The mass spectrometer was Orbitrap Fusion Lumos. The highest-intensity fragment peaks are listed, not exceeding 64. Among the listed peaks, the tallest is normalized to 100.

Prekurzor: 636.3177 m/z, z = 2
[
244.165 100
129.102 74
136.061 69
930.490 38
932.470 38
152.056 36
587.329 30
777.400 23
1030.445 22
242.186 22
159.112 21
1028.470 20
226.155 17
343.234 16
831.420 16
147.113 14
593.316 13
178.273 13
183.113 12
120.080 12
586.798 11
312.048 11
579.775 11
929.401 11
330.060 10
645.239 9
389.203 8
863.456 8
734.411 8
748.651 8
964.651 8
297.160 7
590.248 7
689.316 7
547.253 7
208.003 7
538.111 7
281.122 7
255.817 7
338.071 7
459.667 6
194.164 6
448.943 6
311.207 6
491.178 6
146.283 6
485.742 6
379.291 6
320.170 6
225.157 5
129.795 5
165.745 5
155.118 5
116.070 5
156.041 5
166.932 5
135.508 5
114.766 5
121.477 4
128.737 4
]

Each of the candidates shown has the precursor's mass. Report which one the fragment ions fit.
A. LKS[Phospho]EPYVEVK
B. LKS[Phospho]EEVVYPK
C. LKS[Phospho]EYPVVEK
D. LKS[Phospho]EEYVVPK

D, that is, LKS[Phospho]EEYVVPK. Matched b and y ions: 6 for A, 8 for B, 6 for C and 10 for D.

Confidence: secure, 99%
Fragment assignments:
- y2, 244.165
- y1-H2O, 129.102
- b8-H3PO4, 930.490
- y8-H3PO4, 932.470
- precursor-H3PO4^2+, 587.329
- y8, 1030.445
- b2, 242.186
- b8, 1028.470
- y2-H2O, 226.155
- y3, 343.234
- b7-H3PO4, 831.420
- y1, 147.113
- y9^2+, 579.775
- b7, 929.401
- y7, 863.456
- y6, 734.411
- b3-H3PO4, 311.207
- b2-NH3, 225.157